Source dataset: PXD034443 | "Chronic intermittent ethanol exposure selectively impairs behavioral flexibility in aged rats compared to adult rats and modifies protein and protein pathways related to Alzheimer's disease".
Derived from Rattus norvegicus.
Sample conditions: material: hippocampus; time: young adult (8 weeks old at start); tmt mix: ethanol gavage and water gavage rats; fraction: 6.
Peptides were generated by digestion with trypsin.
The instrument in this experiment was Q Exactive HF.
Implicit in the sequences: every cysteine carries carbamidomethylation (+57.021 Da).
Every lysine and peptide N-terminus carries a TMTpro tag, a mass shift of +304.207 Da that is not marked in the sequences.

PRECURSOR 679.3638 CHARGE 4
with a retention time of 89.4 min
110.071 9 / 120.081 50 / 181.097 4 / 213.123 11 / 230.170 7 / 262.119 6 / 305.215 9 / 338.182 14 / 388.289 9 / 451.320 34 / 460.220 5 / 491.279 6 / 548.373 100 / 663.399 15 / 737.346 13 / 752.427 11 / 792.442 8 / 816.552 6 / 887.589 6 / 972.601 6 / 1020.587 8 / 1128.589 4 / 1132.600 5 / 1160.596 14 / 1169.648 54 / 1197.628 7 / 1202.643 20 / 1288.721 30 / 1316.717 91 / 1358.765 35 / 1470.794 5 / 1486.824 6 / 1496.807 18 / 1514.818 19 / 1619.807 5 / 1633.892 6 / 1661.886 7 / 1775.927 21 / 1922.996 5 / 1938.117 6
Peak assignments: 120.081 [Imm-F] | 262.119 [int. FN] | 305.215 [whole tag] | 451.320 [y1] | 460.220 [int. PTFN] | 491.279 [b2] | 548.373 [y2] | 663.399 [y3] | 737.346 [b4] | 792.442 [y4] | 1169.648 [b5] | 1288.721 [a6] | 1316.717 [b6] | 1486.824 [a8] | 1496.807 [b8-H2O] | 1514.818 [b8] | 1633.892 [a9] | 1661.886 [b9] | 1775.927 [b10] | 1922.996 [b11]
Best match: GEMDKFPTFNFEDPK
Est. probability: 99%
Mass error: +0.7 ppm
Matched intensity: 72%
Bond coverage: 11 of 14
Source protein: ATP synthase peripheral stalk subunit F6, mitochondrial (Atp5pf, P21571)
Species: Rattus norvegicus
Neutral mass: 2713.426 Da
Stretches of unproven order: G1-E2, M3-D4, P7-T8